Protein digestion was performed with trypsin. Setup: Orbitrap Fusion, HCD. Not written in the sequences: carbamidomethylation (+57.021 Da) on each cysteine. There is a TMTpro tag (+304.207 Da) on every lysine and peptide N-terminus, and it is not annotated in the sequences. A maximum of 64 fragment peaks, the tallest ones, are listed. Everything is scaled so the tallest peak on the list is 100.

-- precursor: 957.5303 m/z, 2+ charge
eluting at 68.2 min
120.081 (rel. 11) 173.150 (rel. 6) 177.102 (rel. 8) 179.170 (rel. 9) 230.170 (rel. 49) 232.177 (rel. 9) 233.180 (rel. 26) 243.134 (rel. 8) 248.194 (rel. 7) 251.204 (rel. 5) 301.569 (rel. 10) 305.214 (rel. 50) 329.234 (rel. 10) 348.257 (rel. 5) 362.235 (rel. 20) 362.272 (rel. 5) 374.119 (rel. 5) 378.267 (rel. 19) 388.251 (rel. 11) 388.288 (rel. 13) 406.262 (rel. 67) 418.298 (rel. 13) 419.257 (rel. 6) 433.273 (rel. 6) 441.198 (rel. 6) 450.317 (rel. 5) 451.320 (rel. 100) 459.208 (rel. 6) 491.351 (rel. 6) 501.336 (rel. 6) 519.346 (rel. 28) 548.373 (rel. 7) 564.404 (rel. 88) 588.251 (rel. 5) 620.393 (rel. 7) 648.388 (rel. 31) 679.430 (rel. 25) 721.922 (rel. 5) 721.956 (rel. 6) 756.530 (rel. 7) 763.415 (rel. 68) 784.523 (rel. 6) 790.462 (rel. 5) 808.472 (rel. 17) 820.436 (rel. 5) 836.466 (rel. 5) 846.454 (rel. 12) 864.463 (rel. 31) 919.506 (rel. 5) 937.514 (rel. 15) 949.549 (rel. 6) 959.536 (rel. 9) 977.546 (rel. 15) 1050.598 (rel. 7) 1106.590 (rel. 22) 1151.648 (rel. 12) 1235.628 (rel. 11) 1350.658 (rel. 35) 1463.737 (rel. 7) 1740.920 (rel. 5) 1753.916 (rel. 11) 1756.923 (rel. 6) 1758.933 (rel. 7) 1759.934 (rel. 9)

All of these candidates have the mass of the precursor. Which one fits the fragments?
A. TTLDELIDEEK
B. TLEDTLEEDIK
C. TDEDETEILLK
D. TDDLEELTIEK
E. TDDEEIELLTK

B

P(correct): 99%
Peak annotations:
ion	m/z
y(1) +K	451.320
y(2) +I	564.404
y(3) +D	679.430
y(4) +E	808.472
y(5) +E	937.514
y(6) +L	1050.598
y(7) +T	1151.648
b(1) +T	406.262
b(2) +L	519.346
b(3) +E	648.388
b(4) +D	763.415
b(5) +T	864.463
b(6) +L	977.546
b(7) +E	1106.590
b(8) +E	1235.628
b(9) +D	1350.658
b(10) +I	1463.737
y(4)-H2O	790.462
y(5)-H2O	919.506
b(2)-H2O	501.336
b(5)-H2O	846.454
b(6)-H2O	959.536
a(1)	378.267
a(2)	491.351
a(3)	620.393
a(5)	836.466
a(6)	949.549
internal LE	243.134
internal EED	374.119
internal LEDT	459.208
cleaved tag	305.214